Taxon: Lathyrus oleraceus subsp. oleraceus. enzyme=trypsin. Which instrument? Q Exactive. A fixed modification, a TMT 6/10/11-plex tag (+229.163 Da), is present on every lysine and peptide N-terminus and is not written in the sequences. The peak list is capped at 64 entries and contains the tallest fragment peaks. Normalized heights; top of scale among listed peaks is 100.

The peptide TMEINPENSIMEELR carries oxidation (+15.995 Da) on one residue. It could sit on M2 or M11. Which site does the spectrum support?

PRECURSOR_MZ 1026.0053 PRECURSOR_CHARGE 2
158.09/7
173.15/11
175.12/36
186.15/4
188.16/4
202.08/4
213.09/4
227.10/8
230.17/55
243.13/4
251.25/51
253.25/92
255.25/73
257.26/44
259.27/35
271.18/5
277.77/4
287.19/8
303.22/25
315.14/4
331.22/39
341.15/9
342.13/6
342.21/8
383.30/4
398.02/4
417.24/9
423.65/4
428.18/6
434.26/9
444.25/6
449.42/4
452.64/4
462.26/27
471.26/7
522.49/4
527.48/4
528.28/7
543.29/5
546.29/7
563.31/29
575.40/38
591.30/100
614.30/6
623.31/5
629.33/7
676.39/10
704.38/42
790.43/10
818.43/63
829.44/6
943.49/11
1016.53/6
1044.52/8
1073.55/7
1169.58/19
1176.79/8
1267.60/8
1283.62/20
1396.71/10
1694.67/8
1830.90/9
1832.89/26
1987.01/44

Supporting ion data: b3 at 591.30, b4 at 704.38 and b5 at 818.43. Fit: M11, not M2. TMEINPENSIM(+15.99)EELR, modified at M11.

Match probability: 99%
Peak annotations: 158.09 -> y1-NH3 | 175.12 -> y1 | 230.17 -> tag ion | 271.18 -> y2-NH3 | 303.22 -> a1 | 331.22 -> b1 | 341.15 -> internal NPE | 417.24 -> y3 | 428.18 -> internal PENS | 434.26 -> a2 | 444.25 -> b2-H2O | 462.26 -> b2 | 528.28 -> y4-H2O | 546.29 -> y4 | 563.31 -> a3 | 591.30 -> b3 | 629.33 -> y5-CH4SO | 676.39 -> a4 | 704.38 -> b4 | 790.43 -> a5 | 818.43 -> b5 | 829.44 -> y7-CH4SO | 943.49 -> y8-CH4SO | 1016.53 -> a7 | 1044.52 -> b7 | 1169.58 -> y10-CH4SO | 1283.62 -> y11-CH4SO | 1396.71 -> y12-CH4SO